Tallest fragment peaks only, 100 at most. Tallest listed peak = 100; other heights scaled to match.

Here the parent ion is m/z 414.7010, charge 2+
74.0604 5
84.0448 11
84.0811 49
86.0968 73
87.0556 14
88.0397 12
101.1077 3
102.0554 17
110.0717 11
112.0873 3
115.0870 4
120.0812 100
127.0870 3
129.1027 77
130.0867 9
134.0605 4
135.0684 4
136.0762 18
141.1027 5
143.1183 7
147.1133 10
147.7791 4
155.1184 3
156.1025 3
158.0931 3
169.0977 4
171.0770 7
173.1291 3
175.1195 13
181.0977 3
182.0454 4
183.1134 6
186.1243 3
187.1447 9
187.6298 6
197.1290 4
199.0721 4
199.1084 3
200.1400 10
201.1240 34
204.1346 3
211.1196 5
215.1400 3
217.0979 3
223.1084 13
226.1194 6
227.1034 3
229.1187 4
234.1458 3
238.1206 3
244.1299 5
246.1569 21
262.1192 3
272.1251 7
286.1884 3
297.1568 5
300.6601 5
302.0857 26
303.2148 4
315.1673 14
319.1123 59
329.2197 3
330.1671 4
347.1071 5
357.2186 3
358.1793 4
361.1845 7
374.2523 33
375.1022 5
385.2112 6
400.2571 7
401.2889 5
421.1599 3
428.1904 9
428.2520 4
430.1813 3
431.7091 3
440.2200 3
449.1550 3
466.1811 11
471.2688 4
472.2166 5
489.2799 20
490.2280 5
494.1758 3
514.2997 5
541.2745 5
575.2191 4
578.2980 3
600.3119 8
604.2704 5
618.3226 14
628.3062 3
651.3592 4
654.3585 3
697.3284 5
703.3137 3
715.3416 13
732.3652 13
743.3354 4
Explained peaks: none made
Top hit: none found

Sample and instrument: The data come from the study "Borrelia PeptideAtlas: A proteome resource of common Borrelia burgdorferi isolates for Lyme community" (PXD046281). Derived from Borreliella burgdorferi. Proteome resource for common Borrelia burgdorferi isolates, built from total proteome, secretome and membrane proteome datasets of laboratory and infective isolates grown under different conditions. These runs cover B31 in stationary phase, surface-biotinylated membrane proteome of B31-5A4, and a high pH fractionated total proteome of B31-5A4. Recorded for this sample: run type: fraction series; strain: B31-5A4; extract: total proteome, high pH reversed-phase fractionation; fraction: fraction 12.